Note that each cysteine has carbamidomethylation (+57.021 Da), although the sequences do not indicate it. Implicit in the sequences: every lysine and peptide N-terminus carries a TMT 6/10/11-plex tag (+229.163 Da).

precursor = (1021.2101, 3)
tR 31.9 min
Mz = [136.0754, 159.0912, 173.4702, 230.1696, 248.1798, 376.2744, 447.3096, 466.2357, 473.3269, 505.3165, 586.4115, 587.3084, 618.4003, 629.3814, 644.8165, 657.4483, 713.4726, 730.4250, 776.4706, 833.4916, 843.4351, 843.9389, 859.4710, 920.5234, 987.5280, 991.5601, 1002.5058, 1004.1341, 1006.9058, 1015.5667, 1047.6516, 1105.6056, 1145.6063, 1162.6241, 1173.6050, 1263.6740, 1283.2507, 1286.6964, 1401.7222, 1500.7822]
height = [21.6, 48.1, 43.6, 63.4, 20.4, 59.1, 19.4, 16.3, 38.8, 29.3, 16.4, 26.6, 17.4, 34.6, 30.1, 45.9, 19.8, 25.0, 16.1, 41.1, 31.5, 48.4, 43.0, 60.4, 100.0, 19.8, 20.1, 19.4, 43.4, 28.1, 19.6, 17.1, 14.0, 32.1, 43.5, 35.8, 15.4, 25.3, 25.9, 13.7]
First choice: GTQLTEQWIDVNALTGNASGGTLEK 0.99
PTMs: only the fixed ones; Precursor mass error: -1.6 ppm; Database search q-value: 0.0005; Protein: PLC-like phosphodiesterase (CTHT_0055630, G0SC23); Organism: Chaetomium thermophilum; Precursor neutral mass: 3060.608 Da; Residues whose order the peaks leave open: G1-L4, N12-L14, G21-T22
Ions assigned: 987.5280 (b(7)) | 230.1696 (whole tag) | 920.5234 (y(7)) | 376.2744 (y(1)) | 159.0912 (immonium W) | 1173.6050 (b(8)) | 859.4710 (b(6)) | 833.4916 (y(6)) | 1263.6740 (y(11)) | 629.3814 (b(4)) | 1162.6241 (y(10)) | 505.3165 (y(2)) | 1401.7222 (b(10)) | 1286.6964 (b(9)) | 730.4250 (b(5)) | 991.5601 (y(8)) | 618.4003 (y(3)) | 1105.6056 (y(9)) | 776.4706 (y(5)) | 1145.6063 (y(10)-NH3) | 1500.7822 (b(11))

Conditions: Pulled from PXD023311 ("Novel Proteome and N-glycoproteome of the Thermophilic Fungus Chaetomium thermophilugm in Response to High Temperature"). The analysed material came from Thermochaetoides thermophila. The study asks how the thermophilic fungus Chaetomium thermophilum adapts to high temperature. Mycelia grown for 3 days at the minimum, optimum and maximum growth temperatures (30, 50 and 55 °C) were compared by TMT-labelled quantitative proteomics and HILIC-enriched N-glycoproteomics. Sample details: strain: CGMCC 3.17990; material: mycelium; medium: CCM medium; time: 3 days growth; temperature: 30, 50 and 55 °C mixed in one TMT set; fraction: 5. The digestion used trypsin. Note that the data were acquired on Q Exactive Plus with HCD fragmentation.